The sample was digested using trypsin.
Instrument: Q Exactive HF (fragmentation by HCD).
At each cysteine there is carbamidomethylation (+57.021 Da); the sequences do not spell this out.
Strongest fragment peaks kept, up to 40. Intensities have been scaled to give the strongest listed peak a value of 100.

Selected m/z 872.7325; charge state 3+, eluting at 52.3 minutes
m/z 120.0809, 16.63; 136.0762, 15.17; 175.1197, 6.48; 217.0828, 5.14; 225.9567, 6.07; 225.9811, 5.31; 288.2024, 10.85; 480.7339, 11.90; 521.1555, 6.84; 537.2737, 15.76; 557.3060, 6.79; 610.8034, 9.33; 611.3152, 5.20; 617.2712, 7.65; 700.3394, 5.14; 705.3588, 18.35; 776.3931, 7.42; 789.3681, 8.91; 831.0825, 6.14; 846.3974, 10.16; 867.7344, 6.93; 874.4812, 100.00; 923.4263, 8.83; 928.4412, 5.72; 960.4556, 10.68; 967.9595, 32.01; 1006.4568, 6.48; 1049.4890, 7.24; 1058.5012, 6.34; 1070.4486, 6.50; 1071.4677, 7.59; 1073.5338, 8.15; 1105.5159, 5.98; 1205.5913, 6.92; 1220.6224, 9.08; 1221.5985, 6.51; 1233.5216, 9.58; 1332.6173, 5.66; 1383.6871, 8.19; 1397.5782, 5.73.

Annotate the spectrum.
- 175.1197: y1
- 288.2024: y2
- 705.3588: y7
- 776.3931: y8
- 923.4263: y9
- 1070.4486: y10
- 1233.5216: y11
- 617.2712: y11²⁺
- 846.3974: b8
- 960.4556: b9
- 480.7339: b9²⁺
- 1073.5338: b10
- 537.2737: b10²⁺
- 1220.6224: b11
- 610.8034: b11²⁺
- 1383.6871: b12
- 217.0828: internal ES
- 120.0809: immonium F
- 136.0762: immonium Y

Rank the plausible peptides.
RPAGESTFNIFYYM(+15.99)M(+15.99)AGADSSLR
Probability: 99%
Runners-up: none in contention

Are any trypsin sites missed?
Missed sites: 0.